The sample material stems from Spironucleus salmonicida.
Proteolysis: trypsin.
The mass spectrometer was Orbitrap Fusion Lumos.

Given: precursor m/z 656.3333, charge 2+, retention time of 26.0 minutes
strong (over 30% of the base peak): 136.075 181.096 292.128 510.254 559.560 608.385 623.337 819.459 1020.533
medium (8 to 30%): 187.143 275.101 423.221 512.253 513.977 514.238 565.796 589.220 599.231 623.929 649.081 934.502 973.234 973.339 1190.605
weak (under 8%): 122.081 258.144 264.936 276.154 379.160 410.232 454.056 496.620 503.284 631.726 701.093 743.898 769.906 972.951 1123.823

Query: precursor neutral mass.
It comes to 1310.652 Da, via (m/z − 1.00728) × 2.

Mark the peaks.
136.075 (imm(Y)) | 258.144 (y2-H2O) | 275.101 (b2-NH3) | 276.154 (y2) | 292.128 (b2) | 379.160 (b3) | 410.232 (y7^2+) | 423.221 (y3) | 510.254 (y4) | 565.796 (y10-H2O^2+) | 623.337 (y5) | 819.459 (y7) | 1020.533 (y9)

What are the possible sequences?
YQSNPVLSFEK (99%)

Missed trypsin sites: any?
No, none.

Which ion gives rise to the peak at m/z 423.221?
m/z 423.221 is due to y3, that is, the last 3 residues (FEK), charge 1+.

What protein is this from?
ZZ-type domain-containing protein (SS50377_12575, V6LUI3), residues 1410 to 1420.

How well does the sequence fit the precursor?
The error is +1.1 ppm, given a calculated m/z of 656.3326.